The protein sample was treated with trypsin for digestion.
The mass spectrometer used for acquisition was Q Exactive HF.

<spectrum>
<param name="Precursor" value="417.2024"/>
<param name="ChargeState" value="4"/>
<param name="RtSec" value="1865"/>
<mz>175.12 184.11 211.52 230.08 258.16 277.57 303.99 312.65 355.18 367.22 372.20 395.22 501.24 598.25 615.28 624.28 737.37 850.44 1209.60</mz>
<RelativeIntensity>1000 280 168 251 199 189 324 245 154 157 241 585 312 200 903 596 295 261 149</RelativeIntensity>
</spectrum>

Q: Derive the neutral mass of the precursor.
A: In daltons, 1664.780, from (m/z − 1.00728) × 4.

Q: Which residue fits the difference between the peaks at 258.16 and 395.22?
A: Observed 137.06, residue mass 137.06, matched to histidine (H).

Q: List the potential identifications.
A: RTHNDIIHNENM(ox)R 99%

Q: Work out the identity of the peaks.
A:
m/z 175.12: y1
m/z 230.08: internal ND
m/z 258.16: b2
m/z 312.65: b5 2+
m/z 367.22: a3
m/z 372.20: y3-CH4SO
m/z 395.22: b3
m/z 501.24: y4-CH4SO
m/z 615.28: y5-CH4SO
m/z 624.28: b5
m/z 737.37: b6
m/z 850.44: b7

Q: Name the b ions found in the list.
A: b2, b3, b5, b6 and b7.

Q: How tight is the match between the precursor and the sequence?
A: Error in ppm: +0.2 (calculated m/z 417.2023).